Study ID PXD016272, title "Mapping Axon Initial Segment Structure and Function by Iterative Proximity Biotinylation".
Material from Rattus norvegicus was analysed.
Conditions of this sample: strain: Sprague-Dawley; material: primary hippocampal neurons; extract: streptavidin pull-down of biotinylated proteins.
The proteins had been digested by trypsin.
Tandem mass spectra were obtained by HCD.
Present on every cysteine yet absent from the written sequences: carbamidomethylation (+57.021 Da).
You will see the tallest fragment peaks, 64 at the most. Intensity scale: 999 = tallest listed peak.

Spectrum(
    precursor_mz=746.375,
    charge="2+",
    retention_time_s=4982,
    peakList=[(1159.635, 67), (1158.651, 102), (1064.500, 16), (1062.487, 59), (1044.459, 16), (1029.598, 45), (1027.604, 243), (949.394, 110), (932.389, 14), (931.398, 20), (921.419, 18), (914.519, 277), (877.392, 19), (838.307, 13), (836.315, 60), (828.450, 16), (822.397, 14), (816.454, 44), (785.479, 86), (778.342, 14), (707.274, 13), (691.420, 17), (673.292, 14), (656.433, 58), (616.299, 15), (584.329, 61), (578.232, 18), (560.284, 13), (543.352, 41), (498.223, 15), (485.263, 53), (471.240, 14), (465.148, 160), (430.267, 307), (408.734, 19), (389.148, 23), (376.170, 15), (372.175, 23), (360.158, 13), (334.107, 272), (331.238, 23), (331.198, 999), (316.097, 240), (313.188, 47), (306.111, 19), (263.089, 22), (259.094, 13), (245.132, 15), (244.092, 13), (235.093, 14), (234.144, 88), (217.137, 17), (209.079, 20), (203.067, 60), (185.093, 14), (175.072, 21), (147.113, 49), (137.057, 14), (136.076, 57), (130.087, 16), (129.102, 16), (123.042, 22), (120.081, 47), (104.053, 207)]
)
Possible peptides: {"DSMMIEELLVPSK": "99%"}
Chemical formula: C64H110N14O22S2
Neutral mass: 1490.735 Da
Order taken from the database: D1-S2
What each peak is: 104.05: immonium M, 129.10: y1-H2O, 130.09: y1-NH3, 147.11: y1, 175.07: a2, 185.09: PS internal, 203.07: b2, 217.14: MI-CO internal, 234.14: y2, 235.09: MM-CO internal, 245.13: MI internal, 259.09: EE internal, 263.09: MM internal, 306.11: a3, 313.19: y3-H2O, 316.10: b3-H2O, 331.20: y3, 334.11: b3, 372.18: IEE internal, 376.17: MMI internal, 430.27: y4, 465.15: b4, 485.26: IEEL internal, 543.35: y5, 578.23: b5, 656.43: y6, 707.27: b6, 785.48: y7, 836.32: b7, 914.52: y8, 931.40: b8-H2O, 949.39: b8, 1027.60: y9, 1062.49: b9, 1158.65: y10